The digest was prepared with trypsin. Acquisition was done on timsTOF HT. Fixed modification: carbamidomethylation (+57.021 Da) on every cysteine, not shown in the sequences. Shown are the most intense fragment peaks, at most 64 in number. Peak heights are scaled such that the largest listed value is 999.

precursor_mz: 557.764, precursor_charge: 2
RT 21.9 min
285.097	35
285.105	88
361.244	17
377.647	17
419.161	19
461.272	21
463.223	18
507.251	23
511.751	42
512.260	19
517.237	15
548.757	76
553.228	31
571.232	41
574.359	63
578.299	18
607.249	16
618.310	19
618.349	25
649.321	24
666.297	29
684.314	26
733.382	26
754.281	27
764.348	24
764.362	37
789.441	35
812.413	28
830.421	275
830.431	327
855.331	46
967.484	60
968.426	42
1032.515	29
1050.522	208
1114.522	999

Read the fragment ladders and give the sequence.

The precursor is at m/z 557.764, its charge is 2+, and its neutral mass is 1113.513 Da.

Start at 19.018 (water plus a proton) and follow the y series from the C-terminus:
y? 361.244: +342.226 = a gap, not read here
y? 618.349: +257.105 = a gap that fits A + W, or E + Q (order open)
y? 733.382: +115.033 = D
y? 830.421: +97.039 = P
y? 967.484: +137.063 = H
Delta (MH+ - last y): 147.04 = M(+15.99)

Reading the b ions from the N-terminus, with a proton (1.007) as the start:
b2 285.105: +284.098 = a gap that fits H + M(+15.99) (order open)
b? 754.281: +469.176 = a gap, not read here
b? 855.331: +101.050 = T
b? 968.426: +113.095 = L/I
Mass difference, last b ion to MH+ minus H2O: 128.08 = K

Putting the steps together: M(ox)HPD<257.105>TLK. This is not a full sequence. Each L may be isoleucine.

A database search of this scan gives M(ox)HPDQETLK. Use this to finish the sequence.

257.105 = QE (calculated 257.101)
Whole peptide: calculated 1113.512 Da, measured 1113.513.

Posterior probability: 99%
Matched peaks: 285.105 b2, 361.244 y3, 377.647 b6^2+, 419.161 b7-18^2+, 548.757 parent-18^2+, 618.349 y5, 733.382 y6, 754.281 b6, 812.413 y7-18, 830.421 y7, 855.331 b7, 967.484 y8, 968.426 b8, 1114.522 parent